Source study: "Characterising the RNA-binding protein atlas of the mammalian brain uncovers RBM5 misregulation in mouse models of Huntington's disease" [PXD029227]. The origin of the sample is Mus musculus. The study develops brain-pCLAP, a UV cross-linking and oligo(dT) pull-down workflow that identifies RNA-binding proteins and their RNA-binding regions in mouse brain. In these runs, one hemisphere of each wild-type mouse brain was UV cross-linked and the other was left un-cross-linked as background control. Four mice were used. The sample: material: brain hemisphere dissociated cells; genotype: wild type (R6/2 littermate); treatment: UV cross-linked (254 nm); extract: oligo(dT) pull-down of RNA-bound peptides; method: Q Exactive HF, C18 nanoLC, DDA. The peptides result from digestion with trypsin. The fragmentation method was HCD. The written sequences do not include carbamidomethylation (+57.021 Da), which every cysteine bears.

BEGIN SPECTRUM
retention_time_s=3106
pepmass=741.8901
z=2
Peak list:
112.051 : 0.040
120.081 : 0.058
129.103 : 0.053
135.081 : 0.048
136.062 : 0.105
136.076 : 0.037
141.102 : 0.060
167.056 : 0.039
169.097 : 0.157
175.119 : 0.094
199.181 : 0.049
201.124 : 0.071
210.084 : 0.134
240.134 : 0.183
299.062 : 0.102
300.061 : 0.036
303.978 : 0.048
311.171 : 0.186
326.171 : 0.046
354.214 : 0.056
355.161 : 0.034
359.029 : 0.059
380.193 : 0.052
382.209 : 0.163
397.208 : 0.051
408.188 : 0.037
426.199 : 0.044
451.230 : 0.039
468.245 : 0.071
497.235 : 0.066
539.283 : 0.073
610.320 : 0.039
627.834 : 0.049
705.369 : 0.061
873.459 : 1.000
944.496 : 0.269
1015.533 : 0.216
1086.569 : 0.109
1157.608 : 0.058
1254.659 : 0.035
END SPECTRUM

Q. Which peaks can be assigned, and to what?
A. immonium F = 120.081; int. PA-CO = 141.102; int. PA = 169.097; y1+ = 175.119; a2+ = 201.124; int. PAA = 240.134; int. PAAA = 311.171; b3+ = 326.171; y8-NH3++ = 380.193; int. PAAAA = 382.209; b4+ = 397.208; b5+ = 468.245; b6+ = 539.283; b7+ = 610.320; y14++ = 627.834; y7+ = 705.369; y9+ = 873.459; y10+ = 944.496; y11+ = 1015.533; y12+ = 1086.569; y13+ = 1157.608; y14+ = 1254.659

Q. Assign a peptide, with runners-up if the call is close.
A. DLPAAAAPAGPASFAR
Confidence: very strong, 99%

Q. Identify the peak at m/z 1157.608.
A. For m/z 1157.608, the assignment is y13+: the last 13 residues (AAAAPAGPASFAR), charge 1+.

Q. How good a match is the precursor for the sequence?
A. Theoretical m/z 741.8886; mass error +2.0 ppm.

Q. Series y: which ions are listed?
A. y1, y7, y9, y10, y11, y12, y13 and y14.